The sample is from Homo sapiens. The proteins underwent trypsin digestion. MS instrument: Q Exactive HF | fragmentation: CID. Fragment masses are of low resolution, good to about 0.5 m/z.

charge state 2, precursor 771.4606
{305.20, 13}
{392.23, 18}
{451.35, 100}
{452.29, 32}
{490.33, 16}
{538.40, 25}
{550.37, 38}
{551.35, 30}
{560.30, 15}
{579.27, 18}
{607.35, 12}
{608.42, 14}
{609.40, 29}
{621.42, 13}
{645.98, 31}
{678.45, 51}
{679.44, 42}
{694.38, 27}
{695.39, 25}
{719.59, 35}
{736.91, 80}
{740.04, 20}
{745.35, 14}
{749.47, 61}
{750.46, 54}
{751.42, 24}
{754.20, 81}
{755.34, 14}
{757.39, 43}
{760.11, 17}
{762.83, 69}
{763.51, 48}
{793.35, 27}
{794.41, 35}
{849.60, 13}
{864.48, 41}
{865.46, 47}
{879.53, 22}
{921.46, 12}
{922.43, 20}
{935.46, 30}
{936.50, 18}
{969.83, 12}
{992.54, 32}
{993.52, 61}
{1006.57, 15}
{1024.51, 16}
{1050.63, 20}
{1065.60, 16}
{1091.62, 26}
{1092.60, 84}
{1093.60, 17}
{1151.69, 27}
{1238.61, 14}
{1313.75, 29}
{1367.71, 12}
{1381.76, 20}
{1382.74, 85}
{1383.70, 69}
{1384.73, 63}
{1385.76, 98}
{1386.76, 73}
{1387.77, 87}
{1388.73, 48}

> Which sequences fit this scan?
(tmtpro)-STGGSVAGAVK(tmtpro)
P(correct): 0.99

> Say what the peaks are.
y(1) at 451.35, precursor-H2O(2+) at 762.83, y(5) at 749.47, y(4) at 678.45, b(7) at 864.48, y(2) at 550.37, y(1) 13C at 452.29, y(8) or b(9) at 992.54, y(7) at 935.46, b(5) at 694.38, b(6) at 793.35, b(10) at 1091.62, b(1) at 392.23, y(7) 13C at 936.50, a(4) at 579.27, y(3) at 621.42, b(4) at 607.35, b(8) at 921.46

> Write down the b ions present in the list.
b1, b4, b5, b6, b7, b8 and b10.